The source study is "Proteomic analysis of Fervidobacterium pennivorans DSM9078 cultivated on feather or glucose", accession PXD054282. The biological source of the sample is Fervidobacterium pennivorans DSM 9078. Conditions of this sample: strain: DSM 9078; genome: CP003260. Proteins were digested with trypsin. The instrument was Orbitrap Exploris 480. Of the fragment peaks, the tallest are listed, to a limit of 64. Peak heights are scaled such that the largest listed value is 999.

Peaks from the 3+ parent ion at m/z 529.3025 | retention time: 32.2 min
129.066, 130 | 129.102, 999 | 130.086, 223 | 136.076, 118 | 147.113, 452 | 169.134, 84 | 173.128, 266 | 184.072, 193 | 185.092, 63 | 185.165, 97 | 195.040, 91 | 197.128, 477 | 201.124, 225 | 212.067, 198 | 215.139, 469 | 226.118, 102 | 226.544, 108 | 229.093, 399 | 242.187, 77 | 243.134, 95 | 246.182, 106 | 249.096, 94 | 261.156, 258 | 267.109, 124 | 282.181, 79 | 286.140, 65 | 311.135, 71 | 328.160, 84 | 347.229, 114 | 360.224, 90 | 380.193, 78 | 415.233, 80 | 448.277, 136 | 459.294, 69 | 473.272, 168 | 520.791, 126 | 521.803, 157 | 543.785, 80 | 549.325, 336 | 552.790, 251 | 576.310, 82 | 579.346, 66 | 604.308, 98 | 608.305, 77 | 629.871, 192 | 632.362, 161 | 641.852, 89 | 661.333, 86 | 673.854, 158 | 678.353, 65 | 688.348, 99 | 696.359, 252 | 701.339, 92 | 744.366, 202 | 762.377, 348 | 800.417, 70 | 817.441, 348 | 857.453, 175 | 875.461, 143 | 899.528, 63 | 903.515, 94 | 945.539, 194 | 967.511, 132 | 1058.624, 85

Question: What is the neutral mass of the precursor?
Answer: It is 1584.886 Da, since (m/z − 1.00728) × 3 gives that value.

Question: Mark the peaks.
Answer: 147.113: y1 +K, 261.156: y2 +N, 360.224: y3 +V, 459.294: y4 +V, 817.441: y8, 945.539: y9 +K, 473.272: y9^2+, 1058.624: y10 +I, 579.346: y11^2+ +V, 629.871: y12^2+ +T, 229.093: b2 +NN, 328.160: b3 +V, 129.102: y1-H2O, 130.086: y1-NH3, 800.417: y8-NH3, 212.067: b2-NH3, 311.135: b3-NH3

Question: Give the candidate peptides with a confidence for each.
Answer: NNVTVIKGTAEVVNK
Chance of being right: 99%
Probable co-eluting peptide: EIIEHGTIM[Oxidation]TTTVK/3 at m/z 530.28, with 243.134: b2, 246.182: y2, 347.229: y3, 448.277: y4, 549.325: y5, 696.359: y6, 967.511: y9